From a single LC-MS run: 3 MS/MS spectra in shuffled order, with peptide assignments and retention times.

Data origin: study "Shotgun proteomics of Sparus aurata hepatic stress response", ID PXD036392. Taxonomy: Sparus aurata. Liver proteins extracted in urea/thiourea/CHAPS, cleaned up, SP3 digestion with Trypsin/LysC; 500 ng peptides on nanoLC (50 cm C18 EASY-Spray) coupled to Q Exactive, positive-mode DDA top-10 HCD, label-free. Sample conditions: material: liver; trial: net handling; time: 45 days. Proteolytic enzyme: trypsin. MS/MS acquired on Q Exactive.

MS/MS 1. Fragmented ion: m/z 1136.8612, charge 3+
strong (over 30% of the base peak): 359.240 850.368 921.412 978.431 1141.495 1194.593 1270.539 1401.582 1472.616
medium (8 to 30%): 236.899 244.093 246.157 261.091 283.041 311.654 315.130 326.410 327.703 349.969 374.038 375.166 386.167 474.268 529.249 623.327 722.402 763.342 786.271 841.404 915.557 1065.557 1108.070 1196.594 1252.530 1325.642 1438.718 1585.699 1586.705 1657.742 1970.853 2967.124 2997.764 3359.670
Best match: MLGAHIVGTGAGEMINEAALAMEYGASC(cam)EDIAR
How sure: high, 99%
Also possible: -
Identified fragments: 978.43 y9, 1141.50 y10, 850.37 y7, 1401.58 y12, 1270.54 y11, 1472.62 y13, 1194.59 b13, 359.24 y3, 921.41 y8, 763.34 y6, 1438.72 b15, 261.09 internal EM, 315.13 internal NEA, 246.16 y2, 1586.71 y14 13C, 841.40 b17 2+, 722.40 b7, 1970.85 y18, 244.09 internal NE, 1585.70 y14, 474.27 y4, 1325.64 b14, 1252.53 y11-H2O, 386.17 internal NEAA, 1065.56 b12, 623.33 b6
tR = 145.4 min

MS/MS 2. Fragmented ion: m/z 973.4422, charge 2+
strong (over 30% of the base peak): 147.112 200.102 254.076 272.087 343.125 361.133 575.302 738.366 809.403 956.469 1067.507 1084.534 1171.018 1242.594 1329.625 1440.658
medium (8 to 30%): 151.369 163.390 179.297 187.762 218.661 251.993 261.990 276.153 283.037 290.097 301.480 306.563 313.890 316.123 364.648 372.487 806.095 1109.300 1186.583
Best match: DSSAQQSGTQFAYGELEK
How sure: high, 99%
Also possible: -
Identified fragments: 1329.63 y12, 575.30 y5, 738.37 y6, 956.47 y8, 1242.59 y11, 343.13 b4-H2O, 272.09 b3-H2O, 361.13 b4, 809.40 y7, 1084.53 y9, 147.11 y1, 200.10 internal AQ, 1067.51 y9-NH3, 1440.66 y13-NH3, 276.15 y2, 290.10 b3
tR = 76.9 min

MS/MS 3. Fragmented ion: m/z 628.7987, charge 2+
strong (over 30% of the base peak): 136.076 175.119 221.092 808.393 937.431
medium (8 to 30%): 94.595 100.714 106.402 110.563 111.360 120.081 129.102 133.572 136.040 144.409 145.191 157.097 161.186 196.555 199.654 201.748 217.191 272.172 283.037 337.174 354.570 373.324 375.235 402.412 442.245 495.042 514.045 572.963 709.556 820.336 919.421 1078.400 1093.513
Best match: YGVEGFNDSLR
How sure: high, 99%
Also possible: -
Identified fragments: 808.39 y7, 136.08 immonium Y, 221.09 b2, 937.43 y8, 175.12 y1, 120.08 immonium F, 157.10 internal GV, 919.42 y8-H2O, 375.24 y3, 129.10 internal GV-CO
tR = 73.2 min